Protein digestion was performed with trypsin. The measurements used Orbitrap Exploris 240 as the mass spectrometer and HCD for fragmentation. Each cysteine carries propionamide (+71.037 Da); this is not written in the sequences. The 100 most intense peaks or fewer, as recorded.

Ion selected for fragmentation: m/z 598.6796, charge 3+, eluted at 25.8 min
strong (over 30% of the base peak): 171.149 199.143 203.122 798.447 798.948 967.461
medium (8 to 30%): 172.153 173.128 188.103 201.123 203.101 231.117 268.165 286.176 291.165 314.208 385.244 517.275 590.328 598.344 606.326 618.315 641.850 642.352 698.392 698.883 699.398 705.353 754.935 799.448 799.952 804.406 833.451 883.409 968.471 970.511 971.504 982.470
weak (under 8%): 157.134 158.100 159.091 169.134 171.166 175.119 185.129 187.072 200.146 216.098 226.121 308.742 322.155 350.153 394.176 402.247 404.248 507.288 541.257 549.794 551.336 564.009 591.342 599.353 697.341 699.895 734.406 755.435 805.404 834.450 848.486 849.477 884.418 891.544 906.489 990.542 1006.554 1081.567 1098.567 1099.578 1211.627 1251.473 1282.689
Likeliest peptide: VVSILAIQHKDWLSGK
Certainty: almost certain
Molecular formula: C83H136N22O22; Monoisotopic mass: 1793.0200 Da; Share of listed intensity explained: 58%; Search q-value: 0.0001; Residues whose order the peaks leave open: S14-K16
Assignments: 171.149 = a2, 798.447 = y14^2, 798.948 = y14^2 13C, 199.143 = b2, 799.448 = y14^2 13C2, 698.392 = y12^2, 291.165 = y3, 173.128 = internal SI-CO, 201.123 = internal SI, 705.353 = y6, 590.328 = y5, 385.244 = internal SILA, 970.511 = y8, 641.850 = y11^2, 314.208 = internal SIL, 172.153 = a2 13C, 642.352 = y11^2 13C, 606.326 = y10^2, 799.952 = y14^2 13C3, 833.451 = y7, 754.935 = y13^2, 268.165 = b3-H2O, 286.176 = b3, 1098.567 = y9, 404.248 = y4, 200.146 = b2 13C, 1099.578 = y9 13C, 755.435 = y13^2 13C, 157.134 = internal LA-CO, 159.091 = W immonium, 1282.689 = y11, 185.129 = internal LA, 834.450 = y7 13C, 549.794 = y9^2
Apparently also in the isolation window: MVYWTDVAGR [z=2] - 175.119 = y1, 231.117 = b2, 394.176 = b3, 402.247 = y4, 517.275 = y5, 618.315 = y6, 967.461 = y8